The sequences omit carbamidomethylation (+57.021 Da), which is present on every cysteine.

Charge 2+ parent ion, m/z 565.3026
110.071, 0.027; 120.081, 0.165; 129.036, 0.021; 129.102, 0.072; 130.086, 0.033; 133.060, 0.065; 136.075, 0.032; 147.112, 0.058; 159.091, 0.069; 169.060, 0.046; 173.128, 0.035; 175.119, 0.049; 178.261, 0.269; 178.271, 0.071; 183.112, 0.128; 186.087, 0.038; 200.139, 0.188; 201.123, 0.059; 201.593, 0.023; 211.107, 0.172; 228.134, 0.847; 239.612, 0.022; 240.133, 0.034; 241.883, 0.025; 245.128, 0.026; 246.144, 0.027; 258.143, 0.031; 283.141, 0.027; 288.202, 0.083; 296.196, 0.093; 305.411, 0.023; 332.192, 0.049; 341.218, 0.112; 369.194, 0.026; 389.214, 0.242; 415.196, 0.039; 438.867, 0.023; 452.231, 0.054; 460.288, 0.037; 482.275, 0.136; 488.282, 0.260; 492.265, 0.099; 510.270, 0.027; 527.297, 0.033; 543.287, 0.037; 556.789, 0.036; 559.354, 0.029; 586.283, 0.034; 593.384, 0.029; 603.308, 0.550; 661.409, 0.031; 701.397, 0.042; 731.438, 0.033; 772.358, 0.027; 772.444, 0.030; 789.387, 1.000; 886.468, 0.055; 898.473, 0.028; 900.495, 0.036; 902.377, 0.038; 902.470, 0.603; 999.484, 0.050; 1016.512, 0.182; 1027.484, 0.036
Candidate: LNIWDVGGQK (confident, 99%)
Modifications: none
Theoretical neutral mass: 1128.5928 Da
Matched intensity: 69%
Bonds covered: 8 of 9
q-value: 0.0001
Protein: ADP-ribosylation factor-like protein 2 (ARL2, A0A096N6Q0)
Stretches of unproven order: G8-Q9
Annotated peaks:
m/z 147.112: y_1+
m/z 332.192: y_3+
m/z 389.214: y_4+
m/z 488.282: y_5+
m/z 603.308: y_6+
m/z 789.387: y_7+
m/z 902.470: y_8+
m/z 1016.512: y_9+
m/z 228.134: b_2+
m/z 341.218: b_3+
m/z 527.297: b_4+
m/z 129.102: y_1-H2O+
m/z 130.086: y_1-NH3+
m/z 258.143: y_2-NH3+
m/z 586.283: y_6-NH3+
m/z 772.358: y_7-NH3+
m/z 999.484: y_9-NH3+
m/z 211.107: b_2-NH3+
m/z 510.270: b_4-NH3+
m/z 200.139: a_2+
m/z 556.789: parent-NH3++
m/z 186.087: int GQ
m/z 415.196: int IWD
m/z 159.091: immonium W

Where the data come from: The sample: organism: Papio (baboon). Proteolytic enzyme: trypsin. Acquisition details: instrument Orbitrap Fusion Lumos, fragmentation HCD.